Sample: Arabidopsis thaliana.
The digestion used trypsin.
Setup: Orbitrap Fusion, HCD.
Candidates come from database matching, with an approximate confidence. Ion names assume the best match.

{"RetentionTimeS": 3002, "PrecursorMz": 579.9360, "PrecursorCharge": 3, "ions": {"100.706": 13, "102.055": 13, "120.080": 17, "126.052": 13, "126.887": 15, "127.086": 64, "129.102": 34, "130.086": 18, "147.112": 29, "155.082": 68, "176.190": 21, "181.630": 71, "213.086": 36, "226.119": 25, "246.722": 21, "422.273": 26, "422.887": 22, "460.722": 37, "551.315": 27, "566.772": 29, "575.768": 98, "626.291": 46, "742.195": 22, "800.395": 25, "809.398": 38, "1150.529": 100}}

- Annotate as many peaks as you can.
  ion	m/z
y9	1150.529
y9++	575.768
b2	155.082
a2	127.086
y10++	626.291
y6	809.398
y7-H2O++	460.722
int(PD)	213.086
y1-H2O	129.102
y1	147.112
y4	551.315
y3	422.273
b3	226.119
y1-NH3	130.086
imm. F	120.080
imm. E	102.055

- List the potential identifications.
  GPANFTPDEEEEFKK [almost certain]

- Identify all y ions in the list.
  y1, y3, y4, y6, y9 and y10.

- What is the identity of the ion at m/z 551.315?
  It is y4 at m/z 551.315: the last 4 residues (EFKK), charge 1+.

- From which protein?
  DNA replication licensing factor MCM5 (MCM5, O80786), residues 304 to 318; the same sequence is also encoded elsewhere (other genes: 3).